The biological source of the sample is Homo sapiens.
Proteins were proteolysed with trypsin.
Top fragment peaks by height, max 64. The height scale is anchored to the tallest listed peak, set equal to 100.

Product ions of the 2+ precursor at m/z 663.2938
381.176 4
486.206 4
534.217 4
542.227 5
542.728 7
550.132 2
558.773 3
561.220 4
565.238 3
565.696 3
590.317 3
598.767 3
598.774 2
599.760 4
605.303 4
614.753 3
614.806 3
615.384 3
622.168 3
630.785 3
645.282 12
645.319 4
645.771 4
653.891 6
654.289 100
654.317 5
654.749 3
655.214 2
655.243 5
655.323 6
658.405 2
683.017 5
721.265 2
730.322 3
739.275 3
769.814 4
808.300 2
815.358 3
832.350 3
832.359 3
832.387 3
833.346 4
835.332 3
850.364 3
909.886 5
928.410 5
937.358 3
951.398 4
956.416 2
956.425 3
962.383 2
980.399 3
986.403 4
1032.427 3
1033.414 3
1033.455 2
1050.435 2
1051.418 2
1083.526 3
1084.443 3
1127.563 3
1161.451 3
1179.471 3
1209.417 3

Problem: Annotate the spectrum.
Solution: y8(2+) = 542.23; y9(2+) = 598.77; p-H2O(2+) = 654.29; y6 = 832.35; b6 = 850.36; y7-H2O = 951.40; b7-NH3 = 962.38; b8-H2O = 1032.43; b8-NH3 = 1033.41; b8 = 1050.44; b9-H2O = 1161.45; b9 = 1179.47

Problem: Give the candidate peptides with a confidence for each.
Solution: ELNHY[Phospho]LEAEK
Confidence: 99%

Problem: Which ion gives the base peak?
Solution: m/z 654.289 corresponds to p-H2O(2+), i.e. the whole peptide after loss of water.